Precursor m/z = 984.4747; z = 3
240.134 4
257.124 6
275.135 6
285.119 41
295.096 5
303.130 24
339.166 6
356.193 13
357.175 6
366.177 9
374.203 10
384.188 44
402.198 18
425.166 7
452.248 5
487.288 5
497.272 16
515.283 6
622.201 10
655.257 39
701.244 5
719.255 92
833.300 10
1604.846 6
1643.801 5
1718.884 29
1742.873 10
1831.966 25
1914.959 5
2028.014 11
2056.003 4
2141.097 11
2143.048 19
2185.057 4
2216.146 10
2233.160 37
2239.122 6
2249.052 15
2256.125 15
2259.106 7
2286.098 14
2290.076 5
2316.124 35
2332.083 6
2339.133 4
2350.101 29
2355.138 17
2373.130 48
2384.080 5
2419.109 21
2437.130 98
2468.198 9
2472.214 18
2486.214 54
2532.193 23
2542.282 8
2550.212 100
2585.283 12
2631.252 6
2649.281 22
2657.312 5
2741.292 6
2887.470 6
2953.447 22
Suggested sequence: SGGTVLSTNW[Trp->Kynurenin]SDVGKRKVEINPPDDM[Oxidation]E
Estimated confidence: 0.35
Measured neutral mass: 2950.402 Da
Ion assignments:
  275.14 a4
  285.12 b4-H2O
  295.10 y2
  303.13 b4
  339.17 int EIN-H2O
  357.18 int EIN
  374.20 a5
  384.19 b5-H2O
  402.20 b5
  425.17 int PPDD
  487.29 a6
  497.27 b6-H2O
  515.28 b6
  622.20 y5
  655.26 y6-CH4SO
  701.24 y6-H2O
  719.26 y6
  833.30 y7
  1643.80 y14
  1742.87 y15
  2185.06 y19-CH4SO
  2216.15 b21-NH3
  2233.16 b21
  2249.05 y19
  2286.10 y20-CH4SO
  2332.08 y20-H2O
  2350.10 y20
  2373.13 y21-CH4SO
  2419.11 y21-H2O
  2437.13 y21
  2486.21 y22-CH4SO
  2532.19 y22-H2O
  2542.28 b24
  2550.21 y22
  2585.28 y23-CH4SO
  2631.25 y23-H2O
  2649.28 y23
  2657.31 b25

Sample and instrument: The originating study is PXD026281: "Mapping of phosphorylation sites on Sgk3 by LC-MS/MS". Sample from Homo sapiens. Proteins were cut into peptides with Glu-C. The peptides were measured on Q Exactive. Processing: isotope clusters collapsed and converted to charge 1; other peaks left as measured.